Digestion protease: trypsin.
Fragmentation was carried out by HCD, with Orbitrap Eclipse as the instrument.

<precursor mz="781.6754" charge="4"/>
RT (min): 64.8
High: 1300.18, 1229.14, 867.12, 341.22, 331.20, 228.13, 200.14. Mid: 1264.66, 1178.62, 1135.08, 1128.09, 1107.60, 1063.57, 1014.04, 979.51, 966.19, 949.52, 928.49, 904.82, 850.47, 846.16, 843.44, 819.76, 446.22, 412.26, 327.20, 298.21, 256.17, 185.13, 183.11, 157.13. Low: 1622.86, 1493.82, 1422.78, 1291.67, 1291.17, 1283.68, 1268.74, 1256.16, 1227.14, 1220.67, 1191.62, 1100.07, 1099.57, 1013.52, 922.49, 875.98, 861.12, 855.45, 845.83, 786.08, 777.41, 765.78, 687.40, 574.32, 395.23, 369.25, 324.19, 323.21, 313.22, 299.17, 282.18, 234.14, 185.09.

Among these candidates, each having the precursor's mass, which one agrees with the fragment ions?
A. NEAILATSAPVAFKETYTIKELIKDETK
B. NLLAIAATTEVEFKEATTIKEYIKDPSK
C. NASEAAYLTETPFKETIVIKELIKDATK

Candidate B, NLLAIAATTEVEFKEATTIKEYIKDPSK. The b and y ions that match come to 0 for A, 30 for B and 0 for C.

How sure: very high
Peak labels: y2 234.14 | y3 331.20 | y4 446.22 | y5 574.32 | y6 687.40 | y7 850.47 | y8 979.51 | y9 1107.60 | y12 1422.78 | y13 1493.82 | y14 1622.86 | y15^2+ 875.98 | y16^2+ 949.52 | y17^2+ 1014.04 | y18^2+ 1063.57 | y19^2+ 1128.09 | y20^2+ 1178.62 | y20^3+ 786.08 | y21^2+ 1229.14 | y21^3+ 819.76 | y22^2+ 1264.66 | y22^3+ 843.44 | y23^2+ 1300.18 | y23^3+ 867.12 | y24^3+ 904.82 | y25^3+ 928.49 | y26^3+ 966.19 | b2 228.13 | b3 341.22 | b4 412.26 | y22-NH3^2+ 1256.16 | y23-H2O^2+ 1291.17 | y23-NH3^2+ 1291.67 | b3-H2O 323.21 | b3-NH3 324.19 | b4-NH3 395.23 | a2 200.14 | a3 313.22 | precursor-NH3^4+ 777.41 | LA-CO internal 157.13 | PS internal 185.09 | LA internal 185.13 | AIA internal 256.17 | LLA internal 298.21 | AIAA internal 327.20 | LAIA internal 369.25